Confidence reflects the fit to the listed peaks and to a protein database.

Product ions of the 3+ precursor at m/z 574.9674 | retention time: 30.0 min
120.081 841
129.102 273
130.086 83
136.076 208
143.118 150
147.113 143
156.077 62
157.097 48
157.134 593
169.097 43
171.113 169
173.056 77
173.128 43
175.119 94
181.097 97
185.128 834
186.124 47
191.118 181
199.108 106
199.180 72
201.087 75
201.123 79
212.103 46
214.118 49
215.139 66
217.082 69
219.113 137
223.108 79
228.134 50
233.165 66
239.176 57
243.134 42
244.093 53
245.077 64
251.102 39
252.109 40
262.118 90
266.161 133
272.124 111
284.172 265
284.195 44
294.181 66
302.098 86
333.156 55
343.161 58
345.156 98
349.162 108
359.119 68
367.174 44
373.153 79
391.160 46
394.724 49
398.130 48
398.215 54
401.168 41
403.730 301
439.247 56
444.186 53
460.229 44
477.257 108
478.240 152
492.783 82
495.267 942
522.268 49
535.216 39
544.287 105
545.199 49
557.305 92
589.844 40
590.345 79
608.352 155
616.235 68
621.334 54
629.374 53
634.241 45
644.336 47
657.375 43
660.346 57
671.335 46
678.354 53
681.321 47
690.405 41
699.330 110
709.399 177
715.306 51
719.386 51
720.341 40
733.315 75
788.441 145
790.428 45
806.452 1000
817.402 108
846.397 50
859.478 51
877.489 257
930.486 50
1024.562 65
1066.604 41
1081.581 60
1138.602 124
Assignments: y1 +K = 147.113 | y2 +H = 284.172 | y3 +N = 398.215 | y4 +P = 495.267 | y5 +L = 608.352 | y6 +T = 709.399 | y7 +P = 806.452 | y7++ = 403.730 | y8 +A = 877.489 | y8++ = 439.247 | y9 +F = 1024.562 | y10 +G = 1081.581 | y11 +G = 1138.602 | b2 +IA = 185.128 | b3 +V = 284.195 | b8 = 699.330 | b9 +F = 846.397 | y1-H2O = 129.102 | y1-NH3 = 130.086 | y2-H2O = 266.161 | y4-H2O = 477.257 | y4-NH3 = 478.240 | y7-H2O = 788.441 | y7-H2O++ = 394.724 | y8-H2O = 859.478 | b8-H2O = 681.321 | a2 = 157.134 | a8 = 671.335 | internal-AV-CO = 143.118 | internal-VG = 157.097 | internal-AP = 169.097 | internal-AV = 171.113 | internal-GD = 173.056 | internal-PT-H2O = 181.097 | internal-FA-CO = 191.118 | internal-PT = 199.108 | internal-PN = 212.103 | internal-TL = 215.139 | internal-DE-CO = 217.082 | internal-FA = 219.113 | internal-AVG = 228.134 | internal-EGG = 244.093 | internal-DE = 245.077 | internal-NH = 252.109 | internal-GGF = 262.118 | internal-VGD = 272.124 | internal-GDE = 302.098 | internal-GGFA = 333.156 | internal-AVGD = 343.161 | internal-PNH = 349.162 | internal-GDEG = 359.119 | internal-EGGF = 391.160 | internal-VGDE = 401.168 | internal-PTLPNH = 660.346 | F immonium = 120.081
Match: IAVGDEGGFAPTLPNHK [near certain]
Modifications: none; Monoisotopic mass: 1721.8737 Da; Error: +3.9 ppm; Cleavages seen: 13 of 16; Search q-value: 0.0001; Species: Coprothermobacter proteolyticus

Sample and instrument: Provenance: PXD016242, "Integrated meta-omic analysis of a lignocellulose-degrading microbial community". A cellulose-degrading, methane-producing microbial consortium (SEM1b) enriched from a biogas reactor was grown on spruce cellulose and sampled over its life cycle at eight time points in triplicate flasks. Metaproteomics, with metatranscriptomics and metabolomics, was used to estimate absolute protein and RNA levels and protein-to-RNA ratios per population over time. Sample details: organism: SEM1b microbial consortium (Ruminiclostridium thermocellum, Coprothermobacter proteolyticus, Methanothermobacter thermautotrophicus and others); material: cells from culture; medium: spruce cellulose medium; time: 23 h. The digestion used trypsin. Acquired on Q Exactive with HCD.